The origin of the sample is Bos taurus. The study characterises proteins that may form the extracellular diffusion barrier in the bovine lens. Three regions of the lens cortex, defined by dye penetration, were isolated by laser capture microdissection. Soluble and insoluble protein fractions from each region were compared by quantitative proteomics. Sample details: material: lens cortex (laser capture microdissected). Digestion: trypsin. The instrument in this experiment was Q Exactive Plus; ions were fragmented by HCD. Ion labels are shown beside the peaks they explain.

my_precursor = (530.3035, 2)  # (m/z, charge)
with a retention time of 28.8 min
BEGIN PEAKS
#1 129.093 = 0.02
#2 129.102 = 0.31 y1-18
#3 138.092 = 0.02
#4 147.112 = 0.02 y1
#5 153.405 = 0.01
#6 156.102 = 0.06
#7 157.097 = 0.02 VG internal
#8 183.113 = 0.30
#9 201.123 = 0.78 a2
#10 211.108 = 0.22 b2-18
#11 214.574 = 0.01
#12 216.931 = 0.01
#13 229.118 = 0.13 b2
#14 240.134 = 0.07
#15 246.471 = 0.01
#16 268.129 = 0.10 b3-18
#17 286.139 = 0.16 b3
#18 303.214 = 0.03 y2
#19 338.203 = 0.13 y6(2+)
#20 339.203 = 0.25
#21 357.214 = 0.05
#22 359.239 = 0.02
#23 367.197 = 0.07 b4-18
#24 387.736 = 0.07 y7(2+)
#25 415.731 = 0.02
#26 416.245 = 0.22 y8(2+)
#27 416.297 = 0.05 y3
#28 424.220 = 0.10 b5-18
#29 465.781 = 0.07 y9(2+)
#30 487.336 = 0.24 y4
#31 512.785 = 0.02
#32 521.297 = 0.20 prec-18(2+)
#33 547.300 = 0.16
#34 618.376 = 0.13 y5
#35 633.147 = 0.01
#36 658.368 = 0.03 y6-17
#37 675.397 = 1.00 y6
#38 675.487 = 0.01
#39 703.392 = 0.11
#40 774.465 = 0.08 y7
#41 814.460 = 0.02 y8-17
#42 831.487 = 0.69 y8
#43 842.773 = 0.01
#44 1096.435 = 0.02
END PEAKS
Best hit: EVGVGMALRK
P(correct): 99%
PTMs: none
Monoisotopic mass: 1058.5906 Da
Species: Bos taurus
Precursor neutral mass: 1058.592 Da
Order not shown by the fragments: none